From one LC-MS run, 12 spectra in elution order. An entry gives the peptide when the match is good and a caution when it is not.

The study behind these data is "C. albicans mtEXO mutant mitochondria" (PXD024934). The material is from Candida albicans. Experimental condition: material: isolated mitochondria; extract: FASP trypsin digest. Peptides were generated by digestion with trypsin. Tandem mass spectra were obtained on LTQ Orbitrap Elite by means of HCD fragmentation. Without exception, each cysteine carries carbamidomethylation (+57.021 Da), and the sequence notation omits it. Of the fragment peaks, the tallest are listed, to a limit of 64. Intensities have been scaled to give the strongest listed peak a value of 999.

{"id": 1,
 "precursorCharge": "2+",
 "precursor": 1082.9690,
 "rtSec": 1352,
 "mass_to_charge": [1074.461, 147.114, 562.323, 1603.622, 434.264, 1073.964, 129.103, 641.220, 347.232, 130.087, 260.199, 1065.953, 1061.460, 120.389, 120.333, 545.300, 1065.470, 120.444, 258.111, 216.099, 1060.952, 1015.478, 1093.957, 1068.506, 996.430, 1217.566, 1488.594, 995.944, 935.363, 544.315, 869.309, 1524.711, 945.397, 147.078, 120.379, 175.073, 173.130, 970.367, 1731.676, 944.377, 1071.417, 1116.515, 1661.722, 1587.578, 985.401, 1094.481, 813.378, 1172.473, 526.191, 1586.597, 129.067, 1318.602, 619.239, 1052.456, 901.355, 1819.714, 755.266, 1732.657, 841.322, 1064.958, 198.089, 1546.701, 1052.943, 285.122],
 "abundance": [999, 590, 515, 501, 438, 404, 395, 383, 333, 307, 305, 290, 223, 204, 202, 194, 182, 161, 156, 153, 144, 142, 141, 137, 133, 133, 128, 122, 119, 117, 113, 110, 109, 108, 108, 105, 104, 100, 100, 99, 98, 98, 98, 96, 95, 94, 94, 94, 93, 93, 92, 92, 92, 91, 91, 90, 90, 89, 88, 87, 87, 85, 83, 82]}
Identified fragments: no assignments
Possible peptides: none found
Measured neutral mass: 2163.923 Da

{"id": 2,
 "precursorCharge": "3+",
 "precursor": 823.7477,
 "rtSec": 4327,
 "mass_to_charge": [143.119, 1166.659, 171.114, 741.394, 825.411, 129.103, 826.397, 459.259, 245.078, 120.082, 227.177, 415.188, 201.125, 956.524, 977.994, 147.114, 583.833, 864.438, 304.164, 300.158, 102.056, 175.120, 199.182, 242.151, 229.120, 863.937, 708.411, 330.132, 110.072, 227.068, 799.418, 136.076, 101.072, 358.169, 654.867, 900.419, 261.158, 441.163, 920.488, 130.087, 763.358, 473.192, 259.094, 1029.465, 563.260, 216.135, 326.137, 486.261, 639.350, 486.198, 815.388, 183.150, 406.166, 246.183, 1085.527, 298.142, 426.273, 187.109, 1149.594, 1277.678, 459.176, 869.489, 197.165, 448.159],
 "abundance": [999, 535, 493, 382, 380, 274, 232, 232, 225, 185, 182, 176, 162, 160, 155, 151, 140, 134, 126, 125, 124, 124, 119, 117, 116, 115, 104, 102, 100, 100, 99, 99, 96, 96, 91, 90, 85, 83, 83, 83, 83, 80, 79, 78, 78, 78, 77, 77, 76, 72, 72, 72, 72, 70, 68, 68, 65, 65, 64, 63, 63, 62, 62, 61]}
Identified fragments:
mz,ion
147.11,y1
261.16,y2
459.26,y4
741.39,y7
869.49,y8
956.52,y9
1166.66,y11
583.83,y11 2+
799.42,y15 2+
863.94,y16 2+
920.49,y17 2+
977.99,y18 2+
171.11,b2
300.16,b3
415.19,b4
129.10,y1-H2O
130.09,y1-NH3
639.35,y12-NH3 2+
143.12,a2
201.13,int. IS
216.14,int. SK
227.07,int. ED-H2O
229.12,int. DI
245.08,int. ED
330.13,int. DVD
426.27,int. PISK
459.18,int. EDVD
473.19,int. DIED
101.07,imm(Q)
102.06,imm(E)
864.44,y16 2+ isotope
Possible peptides:
1) GIEDVDIEDSTQPISKPNAPTNK selected as M+1 (firm, 99%)
Modified residues: none | Protein match: Vacuolar protein sorting-associated protein (VPS13, A0A1D8PMH5) | Measured neutral mass: 2468.221 Da (M+1 peak)

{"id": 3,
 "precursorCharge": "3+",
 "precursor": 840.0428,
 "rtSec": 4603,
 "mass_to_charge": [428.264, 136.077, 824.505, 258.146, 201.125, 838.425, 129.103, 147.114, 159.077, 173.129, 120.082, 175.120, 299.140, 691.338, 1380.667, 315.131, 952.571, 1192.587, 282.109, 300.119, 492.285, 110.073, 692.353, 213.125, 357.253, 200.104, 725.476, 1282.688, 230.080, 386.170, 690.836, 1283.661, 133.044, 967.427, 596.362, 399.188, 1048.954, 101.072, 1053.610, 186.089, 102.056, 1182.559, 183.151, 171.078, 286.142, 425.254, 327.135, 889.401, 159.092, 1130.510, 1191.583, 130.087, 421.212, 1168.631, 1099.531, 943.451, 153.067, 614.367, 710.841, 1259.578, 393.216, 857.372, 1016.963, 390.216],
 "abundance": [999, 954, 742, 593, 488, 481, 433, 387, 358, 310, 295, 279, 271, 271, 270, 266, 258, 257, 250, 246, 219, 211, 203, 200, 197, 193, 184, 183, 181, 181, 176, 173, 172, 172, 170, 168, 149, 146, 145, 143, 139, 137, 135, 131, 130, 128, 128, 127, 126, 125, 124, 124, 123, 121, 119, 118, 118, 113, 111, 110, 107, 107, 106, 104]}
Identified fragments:
mz,ion
147.11,y1
357.25,y3
692.35,y6
943.45,y8
1099.53,y10
1259.58,y11
967.43,y17 2+
1048.95,y18 2+
1130.51,y19 2+
159.08,b2
258.15,b3
421.21,b4
129.10,y1-H2O
130.09,y1-NH3
1016.96,y18-CH4SO 2+
393.22,a4
101.07,imm(Q)
102.06,imm(E)
110.07,imm(H)
133.04,imm(C(cam))
136.08,imm(Y)
Possible peptides:
1) TGVYYGQCSELCGVNHGMM[+15.9949]PIK selected as M+1 (tentative, 45%)
2) TGVYYGQCSELCGVNHGM[+15.9949]MPIK selected as M+1 (tentative, 40%)
Protein match: Cytochrome c oxidase subunit 2 (COX2, Q9B8D8) | Measured neutral mass: 2517.107 Da (M+1 peak)

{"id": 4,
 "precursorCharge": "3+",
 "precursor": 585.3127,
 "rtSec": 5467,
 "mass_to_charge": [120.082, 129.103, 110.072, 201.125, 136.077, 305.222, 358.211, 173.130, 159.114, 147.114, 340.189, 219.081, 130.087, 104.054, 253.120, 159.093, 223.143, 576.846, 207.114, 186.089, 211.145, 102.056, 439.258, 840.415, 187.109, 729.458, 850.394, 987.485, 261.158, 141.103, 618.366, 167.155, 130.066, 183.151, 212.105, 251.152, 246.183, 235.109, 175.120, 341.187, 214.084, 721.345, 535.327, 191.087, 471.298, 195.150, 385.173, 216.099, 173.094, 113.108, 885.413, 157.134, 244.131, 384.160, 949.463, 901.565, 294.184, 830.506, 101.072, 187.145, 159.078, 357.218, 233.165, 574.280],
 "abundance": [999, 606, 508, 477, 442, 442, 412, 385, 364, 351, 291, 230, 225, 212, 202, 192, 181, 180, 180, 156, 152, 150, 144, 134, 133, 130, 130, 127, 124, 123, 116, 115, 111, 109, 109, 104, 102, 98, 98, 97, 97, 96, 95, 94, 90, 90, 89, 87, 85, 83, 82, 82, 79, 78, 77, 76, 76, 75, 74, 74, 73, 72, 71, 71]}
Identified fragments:
mz,ion
147.11,y1
261.16,y2
358.21,y3
471.30,y4
885.41,b8
129.10,y1-H2O
130.09,y1-NH3
244.13,y2-NH3
341.19,y3-NH3
385.17,int. PSAE
102.06,imm(E)
110.07,imm(H)
120.08,imm(F)
159.09,imm(W)
Possible peptides:
1) KPSAEWGEFLHIPNK selected as M+1 (fair, 70%)
2) DGDIVHYLVDVGIPNK (speculative, 10%)
Measured neutral mass: 1752.916 Da (M+1 peak)

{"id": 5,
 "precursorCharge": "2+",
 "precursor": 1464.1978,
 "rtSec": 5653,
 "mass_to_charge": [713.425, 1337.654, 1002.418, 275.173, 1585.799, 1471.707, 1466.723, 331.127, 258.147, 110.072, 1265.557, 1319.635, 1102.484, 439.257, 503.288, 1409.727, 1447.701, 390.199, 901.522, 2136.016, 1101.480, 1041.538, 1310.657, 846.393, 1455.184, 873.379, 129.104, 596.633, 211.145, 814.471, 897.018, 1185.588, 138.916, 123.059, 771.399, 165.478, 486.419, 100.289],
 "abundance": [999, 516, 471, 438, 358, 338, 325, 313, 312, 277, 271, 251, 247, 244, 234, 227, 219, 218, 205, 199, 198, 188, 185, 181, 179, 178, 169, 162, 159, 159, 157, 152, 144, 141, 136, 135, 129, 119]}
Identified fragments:
mz,ion
275.17,y2
390.20,y3
503.29,y4
713.43,y6
814.47,y7
331.13,b3
873.38,b7
1002.42,b8
1101.48,b9
129.10,y1-H2O
258.15,y2-NH3
1455.18,precursor-NH3 2+
211.15,int. PL
439.26,int. PLLD
110.07,imm(H)
1102.48,b9 isotope
Possible peptides:
1) TNDIYEHEVYSSASSVNESTPLLDQK selected as M+1 (good, 90%)
Modified residues: none | Protein match: Phosphatidylserine decarboxylase proenzyme 1, mitochondrial (PSD1, Q5ABC5) | Measured neutral mass: 2926.381 Da (M+1 peak)

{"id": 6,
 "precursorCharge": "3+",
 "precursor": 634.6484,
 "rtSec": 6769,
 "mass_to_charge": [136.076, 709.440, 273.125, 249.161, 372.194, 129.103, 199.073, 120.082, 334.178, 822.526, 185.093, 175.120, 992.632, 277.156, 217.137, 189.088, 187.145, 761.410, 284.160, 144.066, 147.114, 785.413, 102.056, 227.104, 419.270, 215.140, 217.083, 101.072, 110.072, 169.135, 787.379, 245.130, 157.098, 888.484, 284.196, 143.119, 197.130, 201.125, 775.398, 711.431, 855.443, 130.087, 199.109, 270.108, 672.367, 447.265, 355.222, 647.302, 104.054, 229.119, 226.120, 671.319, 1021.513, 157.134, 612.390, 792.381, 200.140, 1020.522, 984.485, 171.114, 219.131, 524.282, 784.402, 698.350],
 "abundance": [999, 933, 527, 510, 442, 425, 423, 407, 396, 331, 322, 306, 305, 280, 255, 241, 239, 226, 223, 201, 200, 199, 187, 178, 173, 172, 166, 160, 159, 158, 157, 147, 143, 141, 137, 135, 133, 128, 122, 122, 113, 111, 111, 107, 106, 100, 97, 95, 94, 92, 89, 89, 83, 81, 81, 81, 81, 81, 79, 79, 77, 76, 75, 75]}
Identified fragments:
mz,ion
175.12,y1
647.30,y5
775.40,y6
888.48,y7
672.37,y11 2+
785.41,y13 2+
217.08,b2
199.07,b2-H2O
189.09,a2
101.07,imm(Q)
102.06,imm(E)
Possible peptides:
1) DTDPEVDQIIKDEIDR selected as M+1 (good, 90%)
Modified residues: none | Protein match: Serine hydroxymethyltransferase, cytosolic (SHM2, O13426) | Measured neutral mass: 1900.923 Da (M+1 peak)

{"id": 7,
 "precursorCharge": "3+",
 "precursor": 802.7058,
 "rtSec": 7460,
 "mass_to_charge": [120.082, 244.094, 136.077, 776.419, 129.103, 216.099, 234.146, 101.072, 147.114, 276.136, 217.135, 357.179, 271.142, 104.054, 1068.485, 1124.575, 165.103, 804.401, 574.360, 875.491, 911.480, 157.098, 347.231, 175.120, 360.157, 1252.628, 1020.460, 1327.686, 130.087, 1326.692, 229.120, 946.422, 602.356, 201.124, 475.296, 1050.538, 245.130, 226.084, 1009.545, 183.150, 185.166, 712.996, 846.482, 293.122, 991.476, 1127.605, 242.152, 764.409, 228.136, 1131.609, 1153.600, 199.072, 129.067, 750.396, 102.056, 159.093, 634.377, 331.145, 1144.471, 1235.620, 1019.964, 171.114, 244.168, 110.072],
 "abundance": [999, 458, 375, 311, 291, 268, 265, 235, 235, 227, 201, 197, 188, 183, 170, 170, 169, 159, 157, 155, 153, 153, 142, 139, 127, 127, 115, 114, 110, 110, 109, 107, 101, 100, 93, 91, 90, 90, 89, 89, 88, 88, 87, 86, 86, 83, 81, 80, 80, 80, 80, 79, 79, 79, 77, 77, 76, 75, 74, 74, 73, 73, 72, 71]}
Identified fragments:
mz,ion
147.11,y1
234.15,y2
347.23,y3
475.30,y4
574.36,y5
776.42,y7
875.49,y8
1131.61,y11
946.42,y17 2+
1019.96,y18 2+
1068.49,y19 2+
157.10,b2
271.14,b3
1144.47,b10
130.09,y1-NH3
129.10,a2
360.16,int. PFD
101.07,imm(Q)
102.06,imm(E)
104.05,imm(M)
120.08,imm(F)
1020.46,y18 2+ isotope
Possible peptides:
1) VGNPFDEDTFMGAQVSDVQLSK, carrying a sodium ion in place of a proton (+21.982 Da) at an undetermined site (good, 90%)
Protein match: Aldehyde dehydrogenase (NAD(P)(+)) (ALD5, A0A1D8PGT5) | Measured neutral mass: 2405.096 Da

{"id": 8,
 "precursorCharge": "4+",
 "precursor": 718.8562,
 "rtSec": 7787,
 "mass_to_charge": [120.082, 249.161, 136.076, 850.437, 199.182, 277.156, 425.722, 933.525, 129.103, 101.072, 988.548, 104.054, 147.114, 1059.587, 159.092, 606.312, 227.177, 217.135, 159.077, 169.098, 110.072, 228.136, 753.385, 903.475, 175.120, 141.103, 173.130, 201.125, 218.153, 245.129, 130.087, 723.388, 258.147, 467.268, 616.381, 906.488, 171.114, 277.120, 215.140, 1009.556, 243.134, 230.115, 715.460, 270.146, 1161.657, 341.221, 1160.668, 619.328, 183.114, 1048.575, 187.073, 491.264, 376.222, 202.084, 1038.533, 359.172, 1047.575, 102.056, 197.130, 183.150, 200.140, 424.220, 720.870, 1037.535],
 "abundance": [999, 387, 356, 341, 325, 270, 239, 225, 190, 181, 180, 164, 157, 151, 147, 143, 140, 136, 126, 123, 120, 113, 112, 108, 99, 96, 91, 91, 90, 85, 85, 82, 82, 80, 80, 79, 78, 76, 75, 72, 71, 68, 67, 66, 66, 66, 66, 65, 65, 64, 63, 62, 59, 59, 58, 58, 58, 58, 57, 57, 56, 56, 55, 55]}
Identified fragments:
mz,ion
147.11,y1
218.15,y2
376.22,y4
606.31,y6
753.39,y7
850.44,y8
425.72,y8 2+
227.18,b2
341.22,b3
129.10,y1-H2O
130.09,y1-NH3
200.14,y2-H2O
201.13,y2-NH3
199.18,a2
141.10,int. AP-CO
159.08,int. SA
169.10,int. AP
202.08,int. NS
217.14,int. PF-CO
228.14,int. IN
230.12,int. SAA
245.13,int. PF
249.16,int. YL-CO
258.15,int. ISG
277.16,int. YL
102.06,imm(E)
110.07,imm(H)
120.08,imm(F)
136.08,imm(Y)
Possible peptides:
1) LINSPDYNHEYLSISGFAPFTESAAK selected as M+1 (good, 90%)
Modified residues: none | Protein match: Aspartate aminotransferase (AAT21, Q59N40) | Measured neutral mass: 2871.396 Da (M+1 peak)

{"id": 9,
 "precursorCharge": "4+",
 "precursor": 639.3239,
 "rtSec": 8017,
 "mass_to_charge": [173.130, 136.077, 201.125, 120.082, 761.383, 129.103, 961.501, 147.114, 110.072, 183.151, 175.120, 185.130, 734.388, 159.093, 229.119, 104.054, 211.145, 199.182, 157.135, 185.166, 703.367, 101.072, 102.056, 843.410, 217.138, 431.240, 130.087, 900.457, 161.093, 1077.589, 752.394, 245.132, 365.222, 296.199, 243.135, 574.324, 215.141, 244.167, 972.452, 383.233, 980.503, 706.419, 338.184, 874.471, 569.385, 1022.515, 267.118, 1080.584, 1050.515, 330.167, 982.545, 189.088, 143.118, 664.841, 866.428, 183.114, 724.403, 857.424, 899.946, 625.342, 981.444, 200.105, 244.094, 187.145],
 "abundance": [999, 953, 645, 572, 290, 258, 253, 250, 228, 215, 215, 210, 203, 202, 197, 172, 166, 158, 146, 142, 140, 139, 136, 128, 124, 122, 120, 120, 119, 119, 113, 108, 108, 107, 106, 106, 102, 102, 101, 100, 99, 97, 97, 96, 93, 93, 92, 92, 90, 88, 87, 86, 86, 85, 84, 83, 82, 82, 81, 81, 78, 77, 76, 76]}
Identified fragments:
mz,ion
175.12,y1
431.24,y5
857.42,y9
972.45,y10
664.84,y13 2+
843.41,y16 2+
189.09,b2
899.95,b16 2+
161.09,a2
102.06,imm(E)
104.05,imm(M)
110.07,imm(H)
Possible peptides:
1) TSN[-17.0265]PLM[+15.9949]LIDEIDKLDTTSHGGAAR (speculative, 35%)
Measured neutral mass: 2553.266 Da

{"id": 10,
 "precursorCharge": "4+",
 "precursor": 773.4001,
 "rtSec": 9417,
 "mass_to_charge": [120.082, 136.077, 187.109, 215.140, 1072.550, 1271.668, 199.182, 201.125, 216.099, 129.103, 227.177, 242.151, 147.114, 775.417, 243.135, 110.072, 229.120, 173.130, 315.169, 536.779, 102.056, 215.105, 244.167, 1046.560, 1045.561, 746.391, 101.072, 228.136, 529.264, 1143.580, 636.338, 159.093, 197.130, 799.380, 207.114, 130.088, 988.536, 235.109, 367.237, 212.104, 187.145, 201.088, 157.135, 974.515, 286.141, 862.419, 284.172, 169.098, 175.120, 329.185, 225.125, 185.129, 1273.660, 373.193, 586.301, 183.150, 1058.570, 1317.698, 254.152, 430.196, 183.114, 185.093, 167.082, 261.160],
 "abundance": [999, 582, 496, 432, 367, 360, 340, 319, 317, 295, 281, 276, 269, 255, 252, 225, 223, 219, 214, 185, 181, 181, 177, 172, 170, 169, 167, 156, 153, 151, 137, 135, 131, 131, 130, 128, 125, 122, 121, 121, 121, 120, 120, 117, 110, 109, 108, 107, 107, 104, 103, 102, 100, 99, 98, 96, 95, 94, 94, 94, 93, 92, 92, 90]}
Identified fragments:
mz,ion
147.11,y1
225.13,y4 2+
586.30,y5
862.42,y7
1072.55,y9
536.78,y9 2+
1143.58,y10
243.14,b2
129.10,y1-H2O
130.09,y1-NH3
102.06,a1
215.14,a2
329.19,int. LNT
101.07,imm(Q)
110.07,imm(H)
120.08,imm(F)
Possible peptides:
1) ELVSFLNPNFNNNLNTLAPIFEHSQSK selected as M+3 (fair, 75%)
Measured neutral mass: 3089.571 Da (M+3 peak)

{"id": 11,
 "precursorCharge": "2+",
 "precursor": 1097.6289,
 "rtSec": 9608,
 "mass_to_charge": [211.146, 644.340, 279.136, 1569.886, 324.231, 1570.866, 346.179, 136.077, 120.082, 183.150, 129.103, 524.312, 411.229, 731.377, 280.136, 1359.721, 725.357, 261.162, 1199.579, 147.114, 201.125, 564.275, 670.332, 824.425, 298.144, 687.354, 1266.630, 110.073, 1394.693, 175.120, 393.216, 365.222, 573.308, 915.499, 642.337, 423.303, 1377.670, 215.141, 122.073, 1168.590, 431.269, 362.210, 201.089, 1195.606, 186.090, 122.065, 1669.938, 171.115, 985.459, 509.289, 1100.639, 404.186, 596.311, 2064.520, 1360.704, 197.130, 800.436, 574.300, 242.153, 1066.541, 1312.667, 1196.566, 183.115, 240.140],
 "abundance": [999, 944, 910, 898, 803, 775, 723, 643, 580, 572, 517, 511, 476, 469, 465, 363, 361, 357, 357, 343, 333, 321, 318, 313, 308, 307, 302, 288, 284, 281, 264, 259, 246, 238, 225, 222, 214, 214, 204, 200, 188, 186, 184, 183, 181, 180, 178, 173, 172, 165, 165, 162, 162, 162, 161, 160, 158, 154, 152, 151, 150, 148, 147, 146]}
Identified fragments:
mz,ion
147.11,y1
362.21,y3
644.34,y6
731.38,y7
915.50,y9
1359.72,y13
1569.89,y15
201.09,b2
298.14,b3
411.23,b4
524.31,b5
129.10,y1-H2O
280.14,b3-H2O
393.22,b4-H2O
324.23,int. PLI
423.30,int. PLIV
136.08,imm(Y)
Possible peptides:
1) EAPLIVPLPLYAALSPGQQSK selected as M+2 (firm, 99%)
Modified residues: none | Protein match: RNA helicase (CAALFM_C601040CA, A0A1D8PPJ3) | Measured neutral mass: 2193.243 Da (M+2 peak)

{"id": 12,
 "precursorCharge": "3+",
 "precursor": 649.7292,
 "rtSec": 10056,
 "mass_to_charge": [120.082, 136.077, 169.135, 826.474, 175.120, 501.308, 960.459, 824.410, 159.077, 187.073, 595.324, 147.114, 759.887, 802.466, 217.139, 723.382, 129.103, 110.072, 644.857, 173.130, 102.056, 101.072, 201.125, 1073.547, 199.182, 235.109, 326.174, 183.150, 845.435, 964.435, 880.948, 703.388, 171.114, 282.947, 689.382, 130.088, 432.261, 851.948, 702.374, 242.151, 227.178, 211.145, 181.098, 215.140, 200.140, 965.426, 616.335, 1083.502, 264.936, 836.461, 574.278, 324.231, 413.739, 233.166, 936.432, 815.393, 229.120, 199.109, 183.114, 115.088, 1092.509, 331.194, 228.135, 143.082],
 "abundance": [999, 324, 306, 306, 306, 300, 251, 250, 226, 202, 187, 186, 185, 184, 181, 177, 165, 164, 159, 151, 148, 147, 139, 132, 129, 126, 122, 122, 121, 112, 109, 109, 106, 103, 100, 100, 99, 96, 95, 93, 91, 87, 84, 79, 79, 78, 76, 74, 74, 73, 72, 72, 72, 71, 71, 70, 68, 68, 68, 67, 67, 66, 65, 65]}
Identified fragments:
mz,ion
147.11,y1
501.31,y5
616.34,y6
826.47,y8
413.74,y8 2+
229.12,b2
129.10,y1-H2O
130.09,y1-NH3
242.15,y5-H2O 2+
201.13,a2
101.07,imm(Q)
Possible peptides:
1) LDLQTPLIILPLDPASVK selected as M+1 (good, 85%)
Modified residues: none | Protein match: Vacuolar protein sorting-associated protein (VPS13, A0A1D8PMH5) | Measured neutral mass: 1946.166 Da (M+1 peak)